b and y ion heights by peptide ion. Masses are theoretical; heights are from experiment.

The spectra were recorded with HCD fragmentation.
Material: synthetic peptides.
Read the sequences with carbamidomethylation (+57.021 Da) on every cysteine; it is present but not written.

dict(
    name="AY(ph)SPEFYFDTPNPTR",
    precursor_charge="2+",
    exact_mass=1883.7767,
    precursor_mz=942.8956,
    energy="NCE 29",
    peakList={175.119: (90, "y1"), 315.074: (529, "b2"), 373.219: (160, "y3"), 402.106: (799, "b3"), 584.315: (539, "y5"), 628.201: (180, "b5"), 685.363: (539, "y6"), 742.346: (450, "y12++"), 775.270: (230, "b6"), 785.862: (240, "y13++"), 800.390: (490, "y7"), 938.333: (180, "b7"), 947.458: (999, "y8"), 1110.521: (949, "y9"), 1257.590: (959, "y10"), 1386.632: (70, "y11"), 1483.685: (679, "y12"), 1570.717: (210, "y13")}
)

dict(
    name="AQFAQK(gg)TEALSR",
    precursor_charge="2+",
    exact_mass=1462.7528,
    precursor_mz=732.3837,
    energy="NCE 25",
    peakList={175.119: (120, "y1"), 200.103: (629, "b2"), 262.151: (240, "y2"), 347.171: (420, "b3"), 375.235: (140, "y3"), 418.208: (150, "b4"), 446.272: (200, "y4"), 459.754: (10, "y7++"), 523.783: (120, "y8++"), 546.267: (80, "b5"), 559.302: (180, "y9++"), 575.315: (200, "y5"), 632.836: (999, "y10++"), 676.362: (559, "y6"), 696.865: (90, "y11++"), 788.405: (170, "b6"), 889.453: (70, "b7"), 918.500: (460, "y7"), 1018.495: (60, "b8"), 1046.559: (490, "y8"), 1089.532: (70, "b9"), 1117.596: (509, "y9"), 1202.616: (150, "b10"), 1264.664: (539, "y10"), 1289.648: (40, "b11")}
)

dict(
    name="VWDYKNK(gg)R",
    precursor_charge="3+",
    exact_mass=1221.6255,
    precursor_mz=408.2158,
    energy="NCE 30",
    peakList={175.119: (120, "y1"), 286.155: (90, "b2"), 330.201: (300, "y4++"), 401.182: (40, "b3"), 411.733: (999, "y5++"), 417.257: (120, "y2"), 469.246: (839, "y6++"), 524.764: (10, "b7++"), 531.300: (659, "y3"), 562.286: (929, "y7++"), 659.395: (360, "y4"), 822.458: (230, "y5"), 937.485: (170, "y6")}
)

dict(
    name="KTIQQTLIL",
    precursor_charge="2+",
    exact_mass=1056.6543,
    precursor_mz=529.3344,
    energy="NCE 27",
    peakList={132.102: (210, "y1"), 245.186: (290, "y2"), 350.703: (150, "b6++"), 407.245: (30, "b7++"), 599.351: (50, "b5"), 700.399: (270, "b6"), 813.483: (999, "b7"), 926.567: (350, "b8")}
)

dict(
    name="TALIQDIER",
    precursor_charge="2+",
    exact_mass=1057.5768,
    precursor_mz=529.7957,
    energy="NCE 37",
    peakList={173.092: (899, "b2"), 175.119: (320, "y1"), 286.176: (350, "b3"), 304.162: (70, "y2"), 330.669: (10, "y5++"), 387.211: (20, "y6++"), 399.260: (10, "b4"), 417.246: (430, "y3"), 532.273: (330, "y4"), 660.331: (999, "y5"), 773.415: (799, "y6"), 886.499: (509, "y7"), 957.536: (50, "y8")}
)

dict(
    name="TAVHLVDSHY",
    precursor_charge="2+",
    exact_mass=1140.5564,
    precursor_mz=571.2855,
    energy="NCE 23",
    peakList={173.092: (220, "b2"), 182.081: (60, "y1"), 272.160: (120, "b3"), 319.140: (100, "y2"), 406.172: (599, "y3"), 409.219: (360, "b4"), 435.709: (999, "y7++"), 480.749: (839, "b9++"), 485.243: (769, "y8++"), 520.762: (110, "y9++"), 521.199: (150, "y4"), 522.303: (350, "b5"), 620.267: (420, "y5"), 621.372: (130, "b6"), 733.352: (509, "y6"), 736.399: (480, "b7"), 823.431: (140, "b8"), 870.410: (440, "y7"), 960.490: (40, "b9"), 969.479: (80, "y8")}
)

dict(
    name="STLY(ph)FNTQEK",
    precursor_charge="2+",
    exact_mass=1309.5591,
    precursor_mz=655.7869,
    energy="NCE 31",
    peakList={147.113: (120, "y1"), 189.087: (270, "b2"), 276.155: (100, "y2"), 302.171: (50, "b3"), 404.214: (80, "y3"), 505.262: (200, "y4"), 545.201: (110, "b4"), 561.747: (509, "y8++"), 612.271: (50, "y9++"), 619.305: (240, "y5"), 766.373: (779, "y6"), 1009.403: (999, "y7"), 1122.487: (380, "y8")}
)

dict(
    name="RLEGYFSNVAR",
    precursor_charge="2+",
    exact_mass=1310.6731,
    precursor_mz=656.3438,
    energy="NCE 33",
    peakList={175.119: (999, "y1"), 246.156: (100, "y2"), 270.192: (60, "b2"), 345.224: (30, "y3"), 399.235: (410, "b3"), 533.769: (50, "b9++"), 546.299: (30, "y5"), 619.320: (290, "b5"), 693.368: (120, "y6"), 766.388: (180, "b6"), 853.420: (170, "b7"), 856.431: (50, "y7"), 913.453: (549, "y8"), 967.463: (679, "b8"), 1042.495: (370, "y9"), 1066.532: (280, "b9"), 1137.569: (440, "b10"), 1155.579: (470, "y10")}
)